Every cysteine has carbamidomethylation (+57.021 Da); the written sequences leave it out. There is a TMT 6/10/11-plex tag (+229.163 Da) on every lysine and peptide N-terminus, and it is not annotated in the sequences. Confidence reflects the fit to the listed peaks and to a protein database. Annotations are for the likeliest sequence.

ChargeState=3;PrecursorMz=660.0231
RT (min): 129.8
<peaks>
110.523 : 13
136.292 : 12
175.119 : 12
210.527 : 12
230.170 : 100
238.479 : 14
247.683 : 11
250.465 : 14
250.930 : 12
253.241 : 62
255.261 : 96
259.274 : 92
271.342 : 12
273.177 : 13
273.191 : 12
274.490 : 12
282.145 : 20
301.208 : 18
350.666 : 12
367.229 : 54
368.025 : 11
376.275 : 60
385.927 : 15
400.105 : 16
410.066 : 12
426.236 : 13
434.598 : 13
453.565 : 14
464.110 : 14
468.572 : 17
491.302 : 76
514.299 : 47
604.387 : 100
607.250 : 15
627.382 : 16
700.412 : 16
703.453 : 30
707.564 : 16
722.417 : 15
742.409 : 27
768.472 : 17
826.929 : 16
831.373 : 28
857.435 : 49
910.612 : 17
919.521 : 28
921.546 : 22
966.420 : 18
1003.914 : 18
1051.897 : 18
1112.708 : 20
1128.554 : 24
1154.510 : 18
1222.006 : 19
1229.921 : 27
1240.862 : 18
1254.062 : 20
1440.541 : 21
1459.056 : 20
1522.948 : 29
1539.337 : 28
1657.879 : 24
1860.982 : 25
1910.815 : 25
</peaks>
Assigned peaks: 376.275: y1, 491.302: y2, 604.387: y3, 703.453: y4, 919.521: y6, 367.229: b1, 514.299: b2, 627.382: b3, 742.409: b4, 857.435: b5, 1128.554: b8-H2O, 230.170: whole tag
Shortlist:
1) HFIDDTTSEVLDK [99%]
Elemental formula: C82[13C]8H142N18[15N]2O29; Calculated monoisotopic mass: 1977.0461 Da; Precursor error: +0.7 ppm; Cleavages seen: 10 of 12; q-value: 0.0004; Precursor neutral mass: 1977.047 Da; Residues whose order the peaks leave open: S8-E9

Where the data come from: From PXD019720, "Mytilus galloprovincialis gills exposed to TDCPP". The sample analysed here came from Mytilus galloprovincialis. Conditions of this sample: run type: fraction series; material: gills; mixed conditions: control, solvent control (acetone) and TDCPP 10 µg/L at 7 and 28 days; extract: high pH reversed-phase peptide fraction; fraction: fraction 3. Digested with trypsin. MS/MS acquired on LTQ Orbitrap Elite.